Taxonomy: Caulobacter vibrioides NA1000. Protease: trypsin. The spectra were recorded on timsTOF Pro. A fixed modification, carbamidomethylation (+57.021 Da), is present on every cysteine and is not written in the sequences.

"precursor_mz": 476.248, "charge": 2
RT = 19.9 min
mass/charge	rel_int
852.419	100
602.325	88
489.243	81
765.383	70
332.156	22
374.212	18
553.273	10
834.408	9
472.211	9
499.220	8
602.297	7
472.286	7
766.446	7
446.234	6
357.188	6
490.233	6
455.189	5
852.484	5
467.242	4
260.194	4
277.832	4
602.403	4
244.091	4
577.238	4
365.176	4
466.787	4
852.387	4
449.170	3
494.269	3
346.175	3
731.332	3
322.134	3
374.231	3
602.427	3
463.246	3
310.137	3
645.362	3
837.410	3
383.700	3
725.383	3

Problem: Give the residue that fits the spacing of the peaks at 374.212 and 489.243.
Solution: A gap of 115.031 fits aspartate (D), residue mass 115.027.

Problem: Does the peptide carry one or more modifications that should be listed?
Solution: No modifications to list.

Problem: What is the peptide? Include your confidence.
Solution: VSYIDQAR
How sure: 99%

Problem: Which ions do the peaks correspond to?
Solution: internal DQ 244.09, b3-H2O 332.16, y3-NH3 357.19, y3 374.21, precursor-H2O++ 467.24, y4-NH3 472.21, y4 489.24, y5 602.33, y6 765.38, y7-H2O 834.41, y7 852.42

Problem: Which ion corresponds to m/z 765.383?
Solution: Ion y6 is the peak at m/z 765.383: the last 6 residues (YIDQAR), charge 1+.